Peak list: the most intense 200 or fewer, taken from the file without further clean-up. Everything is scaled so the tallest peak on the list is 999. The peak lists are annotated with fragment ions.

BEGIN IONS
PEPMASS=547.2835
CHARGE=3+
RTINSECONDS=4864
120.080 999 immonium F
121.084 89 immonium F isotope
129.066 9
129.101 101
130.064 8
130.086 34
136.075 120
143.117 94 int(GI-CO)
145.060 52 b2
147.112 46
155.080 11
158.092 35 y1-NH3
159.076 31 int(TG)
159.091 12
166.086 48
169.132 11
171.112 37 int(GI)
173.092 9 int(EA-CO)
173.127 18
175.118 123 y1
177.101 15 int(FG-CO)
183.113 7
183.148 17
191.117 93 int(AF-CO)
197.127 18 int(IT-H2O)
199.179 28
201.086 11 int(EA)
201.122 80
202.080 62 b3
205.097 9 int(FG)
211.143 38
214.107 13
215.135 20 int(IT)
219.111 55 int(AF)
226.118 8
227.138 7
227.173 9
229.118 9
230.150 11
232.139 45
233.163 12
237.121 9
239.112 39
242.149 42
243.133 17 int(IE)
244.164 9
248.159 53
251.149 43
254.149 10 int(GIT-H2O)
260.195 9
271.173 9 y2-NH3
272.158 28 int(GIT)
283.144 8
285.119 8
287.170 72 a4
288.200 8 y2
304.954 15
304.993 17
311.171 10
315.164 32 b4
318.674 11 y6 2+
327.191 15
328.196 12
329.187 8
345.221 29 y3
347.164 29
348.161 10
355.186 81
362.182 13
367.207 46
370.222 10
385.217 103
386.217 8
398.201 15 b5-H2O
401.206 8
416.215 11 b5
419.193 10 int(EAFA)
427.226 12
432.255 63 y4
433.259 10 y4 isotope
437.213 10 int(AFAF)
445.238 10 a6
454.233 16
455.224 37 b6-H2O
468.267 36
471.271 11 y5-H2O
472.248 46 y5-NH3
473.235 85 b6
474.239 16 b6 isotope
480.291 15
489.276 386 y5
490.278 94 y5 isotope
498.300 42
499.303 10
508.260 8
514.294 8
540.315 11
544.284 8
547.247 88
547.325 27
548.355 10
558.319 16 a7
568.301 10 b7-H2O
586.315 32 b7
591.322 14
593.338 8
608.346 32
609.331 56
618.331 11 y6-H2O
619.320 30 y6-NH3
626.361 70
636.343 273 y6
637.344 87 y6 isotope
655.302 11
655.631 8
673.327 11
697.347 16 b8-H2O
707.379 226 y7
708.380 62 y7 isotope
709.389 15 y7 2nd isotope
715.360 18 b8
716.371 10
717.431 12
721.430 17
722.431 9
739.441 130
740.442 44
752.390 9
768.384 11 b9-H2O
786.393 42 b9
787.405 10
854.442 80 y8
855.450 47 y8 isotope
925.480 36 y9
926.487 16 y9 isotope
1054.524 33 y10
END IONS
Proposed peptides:
* SGGITGIEAFAFGSGLR (prob. 0.99)
Chemical formula: C73H114N20O23
Theoretical neutral mass: 1638.8366 Da
Share of listed intensity explained: 65%
Cleavages seen: 15 of 16
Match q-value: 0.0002
Observed mass: 1638.829 Da
Order not fixed by the main ion series: S1-G2

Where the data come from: In terms of species, the sample is from Mus musculus. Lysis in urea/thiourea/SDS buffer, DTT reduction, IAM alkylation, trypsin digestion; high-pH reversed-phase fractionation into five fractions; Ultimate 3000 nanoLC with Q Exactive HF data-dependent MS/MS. Recorded for this sample: material: male germ cells; fraction: fraction 4. The proteins underwent trypsin digestion. MS2 spectra: HCD, acquired on Q Exactive HF.